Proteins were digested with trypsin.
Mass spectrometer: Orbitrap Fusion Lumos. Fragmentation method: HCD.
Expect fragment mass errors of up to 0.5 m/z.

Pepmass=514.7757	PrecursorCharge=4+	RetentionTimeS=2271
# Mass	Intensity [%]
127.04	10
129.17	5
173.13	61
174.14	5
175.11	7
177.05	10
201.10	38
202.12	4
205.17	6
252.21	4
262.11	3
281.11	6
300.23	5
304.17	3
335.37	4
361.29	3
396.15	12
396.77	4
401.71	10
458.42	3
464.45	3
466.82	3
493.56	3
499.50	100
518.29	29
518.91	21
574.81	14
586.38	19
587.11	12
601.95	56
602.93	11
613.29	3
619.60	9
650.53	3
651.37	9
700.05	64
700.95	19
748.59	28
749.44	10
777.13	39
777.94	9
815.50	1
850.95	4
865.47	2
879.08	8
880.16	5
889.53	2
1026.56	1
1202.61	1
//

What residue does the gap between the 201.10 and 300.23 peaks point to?
A difference of 99.13 is observed; it matches valine (V), residue mass 99.07.

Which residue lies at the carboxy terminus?
It is arginine (R).

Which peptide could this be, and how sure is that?
SLVGFGPPVPAKDTETRER
Assignment confidence: 0.99
Alternative assignments: none found

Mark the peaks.
173.13 → a2
175.11 → y1
201.10 → b2
300.23 → b3
304.17 → y2
396.15 → y6^2+ or y10-17^3+
401.71 → y10^3+
499.50 → y13^3+
586.38 → y16^3+
601.95 → y10^2+
619.60 → y17^3+
651.37 → y11^2+
700.05 → y12^2+
748.59 → y13^2+ or b15^2+
777.13 → y14^2+
879.08 → y16^2+
889.53 → y7-17
1202.61 → y10